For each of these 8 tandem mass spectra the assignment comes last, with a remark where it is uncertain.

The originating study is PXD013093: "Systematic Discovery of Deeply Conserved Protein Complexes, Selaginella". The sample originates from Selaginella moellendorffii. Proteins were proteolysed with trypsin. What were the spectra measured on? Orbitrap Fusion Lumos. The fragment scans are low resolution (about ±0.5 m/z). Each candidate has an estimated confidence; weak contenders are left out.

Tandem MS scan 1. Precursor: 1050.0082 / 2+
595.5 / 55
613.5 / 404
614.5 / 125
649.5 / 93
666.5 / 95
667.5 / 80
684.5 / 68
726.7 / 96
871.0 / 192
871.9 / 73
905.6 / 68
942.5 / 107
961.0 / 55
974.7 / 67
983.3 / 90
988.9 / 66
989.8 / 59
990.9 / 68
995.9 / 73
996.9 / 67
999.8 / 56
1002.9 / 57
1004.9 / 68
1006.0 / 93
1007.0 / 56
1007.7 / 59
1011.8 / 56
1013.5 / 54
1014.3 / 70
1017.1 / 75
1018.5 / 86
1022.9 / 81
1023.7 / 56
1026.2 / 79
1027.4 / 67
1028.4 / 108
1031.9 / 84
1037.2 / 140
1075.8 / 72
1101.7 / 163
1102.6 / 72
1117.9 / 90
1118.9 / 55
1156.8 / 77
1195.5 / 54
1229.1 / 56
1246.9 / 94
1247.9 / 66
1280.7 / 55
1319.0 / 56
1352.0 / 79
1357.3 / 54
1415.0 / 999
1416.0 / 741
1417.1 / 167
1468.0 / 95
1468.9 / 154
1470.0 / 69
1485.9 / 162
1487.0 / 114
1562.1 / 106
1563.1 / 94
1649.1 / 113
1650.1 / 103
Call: TNYASFPAEEDFLPLDLR isolated at M+1 (confident)
Assignments:
595.5 / 55 "unknown"
613.5 / 404 "y5+"
614.5 / 125 "y5+ M+1"
649.5 / 93 "unknown"
666.5 / 95 "b6-H2O+"
667.5 / 80 "unknown"
684.5 / 68 "b6+"
726.7 / 96 "y6+"
871.0 / 192 "unknown"
871.9 / 73 "unknown"
905.6 / 68 "unknown"
942.5 / 107 "y16++"
961.0 / 55 "unknown"
974.7 / 67 "unknown"
983.3 / 90 "unknown"
988.9 / 66 "y8+"
989.8 / 59 "unknown"
990.9 / 68 "unknown"
995.9 / 73 "unknown"
996.9 / 67 "unknown"
999.8 / 56 "unknown"
1002.9 / 57 "unknown"
1004.9 / 68 "unknown"
1006.0 / 93 "unknown"
1007.0 / 56 "unknown"
1007.7 / 59 "unknown"
1011.8 / 56 "unknown"
1013.5 / 54 "unknown"
1014.3 / 70 "unknown"
1017.1 / 75 "unknown"
1018.5 / 86 "unknown"
1022.9 / 81 "unknown"
1023.7 / 56 "unknown"
1026.2 / 79 "unknown"
1027.4 / 67 "unknown"
1028.4 / 108 "unknown"
1031.9 / 84 "unknown"
1037.2 / 140 "unknown"
1075.8 / 72 "unknown"
1101.7 / 163 "unknown"
1102.6 / 72 "unknown"
1117.9 / 90 "y9+"
1118.9 / 55 "y9+ M+1"
1156.8 / 77 "unknown"
1195.5 / 54 "unknown"
1229.1 / 56 "unknown"
1246.9 / 94 "y10+"
1247.9 / 66 "y10+ M+1"
1280.7 / 55 "unknown"
1319.0 / 56 "unknown"
1352.0 / 79 "unknown"
1357.3 / 54 "unknown"
1415.0 / 999 "y12+"
1416.0 / 741 "y12+ M+1"
1417.1 / 167 "unknown"
1468.0 / 95 "b13-H2O+"
1468.9 / 154 "b13-NH3+"
1470.0 / 69 "b13-NH3+ M+1"
1485.9 / 162 "b13+"
1487.0 / 114 "b13+ M+1"
1562.1 / 106 "y13+"
1563.1 / 94 "y13+ M+1"
1649.1 / 113 "y14+"
1650.1 / 103 "y14+ M+1"

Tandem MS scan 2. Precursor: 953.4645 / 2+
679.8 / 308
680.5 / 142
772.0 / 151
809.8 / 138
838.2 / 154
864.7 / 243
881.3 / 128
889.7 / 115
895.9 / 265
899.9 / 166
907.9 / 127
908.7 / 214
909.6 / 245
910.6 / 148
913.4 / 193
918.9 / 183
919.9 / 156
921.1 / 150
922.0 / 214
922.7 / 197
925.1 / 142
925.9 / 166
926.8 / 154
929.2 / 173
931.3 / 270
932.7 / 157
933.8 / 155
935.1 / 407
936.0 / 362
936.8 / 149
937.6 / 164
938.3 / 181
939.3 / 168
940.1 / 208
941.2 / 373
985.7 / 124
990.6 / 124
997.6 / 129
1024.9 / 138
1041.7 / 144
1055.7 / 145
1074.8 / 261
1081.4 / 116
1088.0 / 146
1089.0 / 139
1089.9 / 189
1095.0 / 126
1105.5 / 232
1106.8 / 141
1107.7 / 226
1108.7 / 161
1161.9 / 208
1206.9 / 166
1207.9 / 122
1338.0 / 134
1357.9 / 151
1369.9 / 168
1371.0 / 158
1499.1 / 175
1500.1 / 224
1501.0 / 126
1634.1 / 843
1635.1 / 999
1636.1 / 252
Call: KFFIYVQDYNEADPR isolated at M+1 (tentative)
Assignments:
679.8 / 308 "unknown"
680.5 / 142 "unknown"
772.0 / 151 "unknown"
809.8 / 138 "unknown"
838.2 / 154 "unknown"
864.7 / 243 "y7+"
881.3 / 128 "unknown"
889.7 / 115 "unknown"
895.9 / 265 "unknown"
899.9 / 166 "unknown"
907.9 / 127 "unknown"
908.7 / 214 "b7-H2O+"
909.6 / 245 "unknown"
910.6 / 148 "unknown"
913.4 / 193 "unknown"
918.9 / 183 "unknown"
919.9 / 156 "unknown"
921.1 / 150 "unknown"
922.0 / 214 "unknown"
922.7 / 197 "unknown"
925.1 / 142 "unknown"
925.9 / 166 "unknown"
926.8 / 154 "unknown"
929.2 / 173 "unknown"
931.3 / 270 "unknown"
932.7 / 157 "unknown"
933.8 / 155 "unknown"
935.1 / 407 "unknown"
936.0 / 362 "unknown"
936.8 / 149 "unknown"
937.6 / 164 "unknown"
938.3 / 181 "unknown"
939.3 / 168 "unknown"
940.1 / 208 "unknown"
941.2 / 373 "unknown"
985.7 / 124 "unknown"
990.6 / 124 "unknown"
997.6 / 129 "unknown"
1024.9 / 138 "unknown"
1041.7 / 144 "b8+"
1055.7 / 145 "unknown"
1074.8 / 261 "unknown"
1081.4 / 116 "unknown"
1088.0 / 146 "unknown"
1089.0 / 139 "unknown"
1089.9 / 189 "unknown"
1095.0 / 126 "unknown"
1105.5 / 232 "unknown"
1106.8 / 141 "unknown"
1107.7 / 226 "y9+"
1108.7 / 161 "y9+ M+1"
1161.9 / 208 "unknown"
1206.9 / 166 "y10+"
1207.9 / 122 "y10+ M+1"
1338.0 / 134 "unknown"
1357.9 / 151 "unknown"
1369.9 / 168 "y11+"
1371.0 / 158 "y11+ M+1"
1499.1 / 175 "unknown"
1500.1 / 224 "unknown"
1501.0 / 126 "unknown"
1634.1 / 843 "b13+"
1635.1 / 999 "b13+ M+1"
1636.1 / 252 "unknown"

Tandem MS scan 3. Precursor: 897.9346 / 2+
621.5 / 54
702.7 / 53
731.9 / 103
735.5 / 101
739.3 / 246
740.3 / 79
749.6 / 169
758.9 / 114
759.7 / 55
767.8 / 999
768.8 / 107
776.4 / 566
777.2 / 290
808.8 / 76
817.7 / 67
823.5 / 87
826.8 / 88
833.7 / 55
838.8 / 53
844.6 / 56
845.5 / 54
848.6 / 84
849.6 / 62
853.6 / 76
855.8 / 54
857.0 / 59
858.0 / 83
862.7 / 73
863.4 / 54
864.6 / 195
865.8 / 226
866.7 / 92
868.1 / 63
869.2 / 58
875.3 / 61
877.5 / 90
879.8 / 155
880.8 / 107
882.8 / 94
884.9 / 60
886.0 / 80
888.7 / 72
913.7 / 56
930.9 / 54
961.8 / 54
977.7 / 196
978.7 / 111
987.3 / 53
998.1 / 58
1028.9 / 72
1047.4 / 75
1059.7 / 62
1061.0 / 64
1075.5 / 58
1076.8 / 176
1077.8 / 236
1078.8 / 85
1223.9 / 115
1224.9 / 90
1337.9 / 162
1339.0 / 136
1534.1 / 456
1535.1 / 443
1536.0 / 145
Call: LM(+15.99)PVNFVLENGEEMR isolated at M+1 (confident)
Assignments:
621.5 / 54 "y5+"
702.7 / 53 "unknown"
731.9 / 103 "unknown"
735.5 / 101 "y6+"
739.3 / 246 "unknown"
740.3 / 79 "unknown"
749.6 / 169 "unknown"
758.9 / 114 "unknown"
759.7 / 55 "unknown"
767.8 / 999 "y13++"
768.8 / 107 "unknown"
776.4 / 566 "unknown"
777.2 / 290 "unknown"
808.8 / 76 "unknown"
817.7 / 67 "b7+"
823.5 / 87 "unknown"
826.8 / 88 "unknown"
833.7 / 55 "unknown"
838.8 / 53 "unknown"
844.6 / 56 "unknown"
845.5 / 54 "unknown"
848.6 / 84 "unknown"
849.6 / 62 "unknown"
853.6 / 76 "unknown"
855.8 / 54 "unknown"
857.0 / 59 "unknown"
858.0 / 83 "unknown"
862.7 / 73 "unknown"
863.4 / 54 "unknown"
864.6 / 195 "y7+"
865.8 / 226 "unknown"
866.7 / 92 "unknown"
868.1 / 63 "unknown"
869.2 / 58 "unknown"
875.3 / 61 "unknown"
877.5 / 90 "unknown"
879.8 / 155 "unknown"
880.8 / 107 "unknown"
882.8 / 94 "unknown"
884.9 / 60 "unknown"
886.0 / 80 "unknown"
888.7 / 72 "prec-H2O++"
913.7 / 56 "b8-NH3+"
930.9 / 54 "b8+"
961.8 / 54 "unknown"
977.7 / 196 "y8+"
978.7 / 111 "y8+ M+1"
987.3 / 53 "unknown"
998.1 / 58 "unknown"
1028.9 / 72 "unknown"
1047.4 / 75 "unknown"
1059.7 / 62 "unknown"
1061.0 / 64 "unknown"
1075.5 / 58 "unknown"
1076.8 / 176 "y9+"
1077.8 / 236 "unknown"
1078.8 / 85 "unknown"
1223.9 / 115 "y10+"
1224.9 / 90 "y10+ M+1"
1337.9 / 162 "y11+"
1339.0 / 136 "y11+ M+1"
1534.1 / 456 "y13+"
1535.1 / 443 "y13+ M+1"
1536.0 / 145 "unknown"

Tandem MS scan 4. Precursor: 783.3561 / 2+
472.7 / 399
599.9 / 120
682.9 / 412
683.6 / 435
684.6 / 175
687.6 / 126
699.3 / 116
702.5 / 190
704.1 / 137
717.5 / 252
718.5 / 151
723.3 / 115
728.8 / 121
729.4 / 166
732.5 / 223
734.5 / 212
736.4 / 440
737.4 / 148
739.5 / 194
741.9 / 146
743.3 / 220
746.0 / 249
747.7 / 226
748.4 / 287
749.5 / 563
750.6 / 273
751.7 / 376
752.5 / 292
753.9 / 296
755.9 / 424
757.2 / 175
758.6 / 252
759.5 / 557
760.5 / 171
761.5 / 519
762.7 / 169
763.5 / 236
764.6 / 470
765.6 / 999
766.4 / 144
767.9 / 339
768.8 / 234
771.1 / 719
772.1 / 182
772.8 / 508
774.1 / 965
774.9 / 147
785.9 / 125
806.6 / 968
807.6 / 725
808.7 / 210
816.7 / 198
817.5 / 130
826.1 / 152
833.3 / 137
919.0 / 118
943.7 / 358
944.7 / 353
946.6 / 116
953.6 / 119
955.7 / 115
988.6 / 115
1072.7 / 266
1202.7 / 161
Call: AEYEEHGPSYVQR isolated at M+1 (confident)
Assignments:
472.7 / 399 "unknown"
599.9 / 120 "unknown"
682.9 / 412 "unknown"
683.6 / 435 "unknown"
684.6 / 175 "unknown"
687.6 / 126 "unknown"
699.3 / 116 "unknown"
702.5 / 190 "unknown"
704.1 / 137 "unknown"
717.5 / 252 "unknown"
718.5 / 151 "unknown"
723.3 / 115 "unknown"
728.8 / 121 "unknown"
729.4 / 166 "unknown"
732.5 / 223 "y6-NH3+"
734.5 / 212 "unknown"
736.4 / 440 "unknown"
737.4 / 148 "unknown"
739.5 / 194 "unknown"
741.9 / 146 "unknown"
743.3 / 220 "unknown"
746.0 / 249 "unknown"
747.7 / 226 "y12++"
748.4 / 287 "unknown"
749.5 / 563 "y6+"
750.6 / 273 "y6+ M+1"
751.7 / 376 "unknown"
752.5 / 292 "unknown"
753.9 / 296 "unknown"
755.9 / 424 "unknown"
757.2 / 175 "unknown"
758.6 / 252 "unknown"
759.5 / 557 "b6+"
760.5 / 171 "b6+ M+1"
761.5 / 519 "unknown"
762.7 / 169 "unknown"
763.5 / 236 "unknown"
764.6 / 470 "unknown"
765.6 / 999 "unknown"
766.4 / 144 "unknown"
767.9 / 339 "unknown"
768.8 / 234 "unknown"
771.1 / 719 "unknown"
772.1 / 182 "unknown"
772.8 / 508 "unknown"
774.1 / 965 "prec-H2O++"
774.9 / 147 "unknown"
785.9 / 125 "unknown"
806.6 / 968 "y7+"
807.6 / 725 "unknown"
808.7 / 210 "unknown"
816.7 / 198 "unknown"
817.5 / 130 "unknown"
826.1 / 152 "unknown"
833.3 / 137 "unknown"
919.0 / 118 "unknown"
943.7 / 358 "y8+"
944.7 / 353 "unknown"
946.6 / 116 "unknown"
953.6 / 119 "unknown"
955.7 / 115 "unknown"
988.6 / 115 "unknown"
1072.7 / 266 "y9+"
1202.7 / 161 "unknown"

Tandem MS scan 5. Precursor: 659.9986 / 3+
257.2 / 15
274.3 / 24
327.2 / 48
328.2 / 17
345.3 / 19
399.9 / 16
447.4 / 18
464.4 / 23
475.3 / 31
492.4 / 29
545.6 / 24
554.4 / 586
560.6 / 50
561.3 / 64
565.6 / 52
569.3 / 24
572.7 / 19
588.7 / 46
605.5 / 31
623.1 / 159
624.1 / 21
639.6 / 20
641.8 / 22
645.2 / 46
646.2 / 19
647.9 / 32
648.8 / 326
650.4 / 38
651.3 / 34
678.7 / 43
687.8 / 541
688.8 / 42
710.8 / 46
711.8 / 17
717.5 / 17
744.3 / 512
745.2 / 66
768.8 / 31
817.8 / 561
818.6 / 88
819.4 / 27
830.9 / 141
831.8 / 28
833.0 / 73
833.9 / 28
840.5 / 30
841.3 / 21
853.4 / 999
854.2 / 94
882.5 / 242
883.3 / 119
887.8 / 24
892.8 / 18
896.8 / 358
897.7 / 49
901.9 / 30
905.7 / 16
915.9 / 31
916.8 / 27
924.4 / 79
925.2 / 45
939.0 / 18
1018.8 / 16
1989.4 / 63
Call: WSAFIEDW(+31.99)IEIGRPAR (leaning)
Assignments:
257.2 / 15 "unknown"
274.3 / 24 "b2+"
327.2 / 48 "b3-H2O+"
328.2 / 17 "unknown"
345.3 / 19 "unknown"
399.9 / 16 "unknown"
447.4 / 18 "unknown"
464.4 / 23 "unknown"
475.3 / 31 "unknown"
492.4 / 29 "b4+"
545.6 / 24 "y13+++"
554.4 / 586 "unknown"
560.6 / 50 "unknown"
561.3 / 64 "unknown"
565.6 / 52 "y9++"
569.3 / 24 "unknown"
572.7 / 19 "unknown"
588.7 / 46 "unknown"
605.5 / 31 "b5+"
623.1 / 159 "y10++"
624.1 / 21 "unknown"
639.6 / 20 "unknown"
641.8 / 22 "unknown"
645.2 / 46 "unknown"
646.2 / 19 "unknown"
647.9 / 32 "unknown"
648.8 / 326 "unknown"
650.4 / 38 "unknown"
651.3 / 34 "unknown"
678.7 / 43 "unknown"
687.8 / 541 "y11++"
688.8 / 42 "unknown"
710.8 / 46 "unknown"
711.8 / 17 "unknown"
717.5 / 17 "unknown"
744.3 / 512 "y12++"
745.2 / 66 "unknown"
768.8 / 31 "unknown"
817.8 / 561 "y13++"
818.6 / 88 "unknown"
819.4 / 27 "unknown"
830.9 / 141 "unknown"
831.8 / 28 "unknown"
833.0 / 73 "unknown"
833.9 / 28 "unknown"
840.5 / 30 "unknown"
841.3 / 21 "unknown"
853.4 / 999 "y14++"
854.2 / 94 "unknown"
882.5 / 242 "unknown"
883.3 / 119 "unknown"
887.8 / 24 "unknown"
892.8 / 18 "unknown"
896.8 / 358 "y15++"
897.7 / 49 "unknown"
901.9 / 30 "unknown"
905.7 / 16 "unknown"
915.9 / 31 "unknown"
916.8 / 27 "unknown"
924.4 / 79 "unknown"
925.2 / 45 "unknown"
939.0 / 18 "unknown"
1018.8 / 16 "unknown"
1989.4 / 63 "unknown"

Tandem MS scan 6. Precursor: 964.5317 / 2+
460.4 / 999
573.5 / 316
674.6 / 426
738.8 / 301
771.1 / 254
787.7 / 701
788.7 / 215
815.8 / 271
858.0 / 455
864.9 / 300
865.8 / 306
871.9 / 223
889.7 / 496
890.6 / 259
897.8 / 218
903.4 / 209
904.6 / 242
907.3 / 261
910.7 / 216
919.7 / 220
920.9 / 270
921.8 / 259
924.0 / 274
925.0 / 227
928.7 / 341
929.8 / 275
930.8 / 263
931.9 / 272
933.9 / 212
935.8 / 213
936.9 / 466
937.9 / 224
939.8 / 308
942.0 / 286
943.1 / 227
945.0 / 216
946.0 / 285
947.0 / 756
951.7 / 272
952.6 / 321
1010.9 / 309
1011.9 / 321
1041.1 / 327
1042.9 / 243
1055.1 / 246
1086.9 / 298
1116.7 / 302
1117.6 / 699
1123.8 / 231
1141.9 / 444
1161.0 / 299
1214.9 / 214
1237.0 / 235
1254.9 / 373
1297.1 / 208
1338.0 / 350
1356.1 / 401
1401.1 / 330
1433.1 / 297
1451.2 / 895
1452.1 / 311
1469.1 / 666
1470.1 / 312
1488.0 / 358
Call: TILLSGEQEGILTLPTDK (confident)
Assignments:
460.4 / 999 "y4+"
573.5 / 316 "y5+"
674.6 / 426 "y6+"
738.8 / 301 "unknown"
771.1 / 254 "unknown"
787.7 / 701 "y7+"
788.7 / 215 "y7+ M+1"
815.8 / 271 "unknown"
858.0 / 455 "y16++"
864.9 / 300 "unknown"
865.8 / 306 "unknown"
871.9 / 223 "unknown"
889.7 / 496 "unknown"
890.6 / 259 "unknown"
897.8 / 218 "unknown"
903.4 / 209 "unknown"
904.6 / 242 "unknown"
907.3 / 261 "unknown"
910.7 / 216 "unknown"
919.7 / 220 "unknown"
920.9 / 270 "unknown"
921.8 / 259 "unknown"
924.0 / 274 "unknown"
925.0 / 227 "unknown"
928.7 / 341 "unknown"
929.8 / 275 "unknown"
930.8 / 263 "unknown"
931.9 / 272 "unknown"
933.9 / 212 "unknown"
935.8 / 213 "unknown"
936.9 / 466 "unknown"
937.9 / 224 "unknown"
939.8 / 308 "unknown"
942.0 / 286 "unknown"
943.1 / 227 "unknown"
945.0 / 216 "unknown"
946.0 / 285 "unknown"
947.0 / 756 "unknown"
951.7 / 272 "unknown"
952.6 / 321 "unknown"
1010.9 / 309 "unknown"
1011.9 / 321 "unknown"
1041.1 / 327 "unknown"
1042.9 / 243 "unknown"
1055.1 / 246 "unknown"
1086.9 / 298 "y10+"
1116.7 / 302 "unknown"
1117.6 / 699 "unknown"
1123.8 / 231 "b11-H2O+"
1141.9 / 444 "b11+"
1161.0 / 299 "unknown"
1214.9 / 214 "y11+"
1237.0 / 235 "unknown"
1254.9 / 373 "b12+"
1297.1 / 208 "unknown"
1338.0 / 350 "unknown"
1356.1 / 401 "b13+"
1401.1 / 330 "y13+"
1433.1 / 297 "unknown"
1451.2 / 895 "unknown"
1452.1 / 311 "unknown"
1469.1 / 666 "b14+"
1470.1 / 312 "b14+ M+1"
1488.0 / 358 "y14+"

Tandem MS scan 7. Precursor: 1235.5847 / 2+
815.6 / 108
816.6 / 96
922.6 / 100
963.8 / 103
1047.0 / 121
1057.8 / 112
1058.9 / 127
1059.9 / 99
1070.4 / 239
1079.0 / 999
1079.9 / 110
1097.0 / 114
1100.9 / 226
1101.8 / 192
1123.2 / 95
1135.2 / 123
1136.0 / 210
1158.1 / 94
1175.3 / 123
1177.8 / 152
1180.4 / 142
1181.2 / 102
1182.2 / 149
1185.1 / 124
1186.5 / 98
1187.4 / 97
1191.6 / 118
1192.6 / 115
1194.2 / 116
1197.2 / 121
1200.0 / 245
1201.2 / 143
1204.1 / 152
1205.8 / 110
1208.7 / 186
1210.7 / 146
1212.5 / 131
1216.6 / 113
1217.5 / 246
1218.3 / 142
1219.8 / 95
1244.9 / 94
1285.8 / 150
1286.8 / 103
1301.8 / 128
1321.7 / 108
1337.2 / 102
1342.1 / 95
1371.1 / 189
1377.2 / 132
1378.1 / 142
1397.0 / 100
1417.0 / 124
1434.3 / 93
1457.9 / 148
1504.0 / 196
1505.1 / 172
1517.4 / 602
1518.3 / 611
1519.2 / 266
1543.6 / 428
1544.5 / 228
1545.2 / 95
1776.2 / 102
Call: none found

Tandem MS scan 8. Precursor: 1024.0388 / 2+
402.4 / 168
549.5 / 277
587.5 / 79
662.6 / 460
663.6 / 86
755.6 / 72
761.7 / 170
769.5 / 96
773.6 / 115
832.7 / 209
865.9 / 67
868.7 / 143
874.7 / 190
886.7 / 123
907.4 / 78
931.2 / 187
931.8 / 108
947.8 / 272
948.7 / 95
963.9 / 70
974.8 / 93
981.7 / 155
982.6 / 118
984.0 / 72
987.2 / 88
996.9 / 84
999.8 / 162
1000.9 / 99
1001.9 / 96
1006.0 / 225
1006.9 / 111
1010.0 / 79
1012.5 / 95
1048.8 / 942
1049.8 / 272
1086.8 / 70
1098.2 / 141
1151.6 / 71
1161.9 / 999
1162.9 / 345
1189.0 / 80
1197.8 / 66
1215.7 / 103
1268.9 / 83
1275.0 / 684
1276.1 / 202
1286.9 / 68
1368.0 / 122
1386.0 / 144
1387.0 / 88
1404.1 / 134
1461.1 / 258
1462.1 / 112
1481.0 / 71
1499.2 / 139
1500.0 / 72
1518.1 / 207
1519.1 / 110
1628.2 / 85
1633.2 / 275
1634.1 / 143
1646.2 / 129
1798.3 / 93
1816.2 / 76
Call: VSIDN(+0.98)GGEIITDAVLFAVGR (fairly confident)
Assignments:
402.4 / 168 "y4+"
549.5 / 277 "y5+"
587.5 / 79 "b6+"
662.6 / 460 "y6+"
663.6 / 86 "y6+ M+1"
755.6 / 72 "b8-H2O+"
761.7 / 170 "y7+"
769.5 / 96 "unknown"
773.6 / 115 "b8+"
832.7 / 209 "y8+"
865.9 / 67 "y17-H2O++"
868.7 / 143 "b9-H2O+"
874.7 / 190 "y17++"
886.7 / 123 "b9+"
907.4 / 78 "unknown"
931.2 / 187 "y18++"
931.8 / 108 "unknown"
947.8 / 272 "y9+"
948.7 / 95 "y9+ M+1"
963.9 / 70 "unknown"
974.8 / 93 "y19++"
981.7 / 155 "b10-H2O+"
982.6 / 118 "b10-H2O+ M+1"
984.0 / 72 "unknown"
987.2 / 88 "unknown"
996.9 / 84 "unknown"
999.8 / 162 "b10+"
1000.9 / 99 "b10+ M+1"
1001.9 / 96 "unknown"
1006.0 / 225 "unknown"
1006.9 / 111 "unknown"
1010.0 / 79 "unknown"
1012.5 / 95 "unknown"
1048.8 / 942 "y10+"
1049.8 / 272 "y10+ M+1"
1086.8 / 70 "unknown"
1098.2 / 141 "unknown"
1151.6 / 71 "unknown"
1161.9 / 999 "y11+"
1162.9 / 345 "y11+ M+1"
1189.0 / 80 "unknown"
1197.8 / 66 "b12-H2O+"
1215.7 / 103 "b12+"
1268.9 / 83 "b13-H2O+"
1275.0 / 684 "y12+"
1276.1 / 202 "y12+ M+1"
1286.9 / 68 "b13+"
1368.0 / 122 "b14-H2O+"
1386.0 / 144 "y13-H2O+ or b14+"
1387.0 / 88 "unknown"
1404.1 / 134 "y13+"
1461.1 / 258 "y14+"
1462.1 / 112 "y14+ M+1"
1481.0 / 71 "b15-H2O+"
1499.2 / 139 "unknown"
1500.0 / 72 "unknown"
1518.1 / 207 "y15+"
1519.1 / 110 "y15+ M+1"
1628.2 / 85 "unknown"
1633.2 / 275 "y16+"
1634.1 / 143 "y16+ M+1"
1646.2 / 129 "b16+"
1798.3 / 93 "unknown"
1816.2 / 76 "b18+"